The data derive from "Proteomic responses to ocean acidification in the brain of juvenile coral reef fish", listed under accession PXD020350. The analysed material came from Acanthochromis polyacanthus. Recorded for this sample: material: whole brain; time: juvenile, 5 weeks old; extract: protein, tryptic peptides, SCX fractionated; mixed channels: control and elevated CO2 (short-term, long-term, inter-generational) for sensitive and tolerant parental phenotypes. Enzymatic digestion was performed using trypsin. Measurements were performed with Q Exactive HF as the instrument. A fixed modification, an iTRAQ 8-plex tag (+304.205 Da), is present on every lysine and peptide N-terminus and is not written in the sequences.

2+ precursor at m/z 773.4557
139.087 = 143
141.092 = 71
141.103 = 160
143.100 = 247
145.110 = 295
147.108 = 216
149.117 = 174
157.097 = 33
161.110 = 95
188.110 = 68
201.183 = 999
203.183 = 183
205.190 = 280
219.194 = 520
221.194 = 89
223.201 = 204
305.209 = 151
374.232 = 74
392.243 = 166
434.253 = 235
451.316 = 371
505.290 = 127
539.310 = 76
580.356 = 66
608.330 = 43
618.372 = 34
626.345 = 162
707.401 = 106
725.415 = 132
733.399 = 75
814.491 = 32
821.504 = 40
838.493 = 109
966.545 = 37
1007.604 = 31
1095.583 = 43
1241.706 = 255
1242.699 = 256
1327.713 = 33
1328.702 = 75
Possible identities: {"SFSVLQEK": "99%"}
Modified residues: only the fixed ones; Explained intensity: 24%; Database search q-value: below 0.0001; Taxon: Acanthochromis polyacanthus; Measured neutral mass: 1544.897 Da; Order taken from the database: none
Identified fragments:
ion	m/z
y1	451.32
b1	392.24
b3	626.35
cleaved tag	305.21
b4	725.42
b5	838.49
b4-H2O	707.40
b2	539.31
y2	580.36
b3-H2O	608.33
b7	1095.58
y4	821.50
b6	966.55
y6	1007.60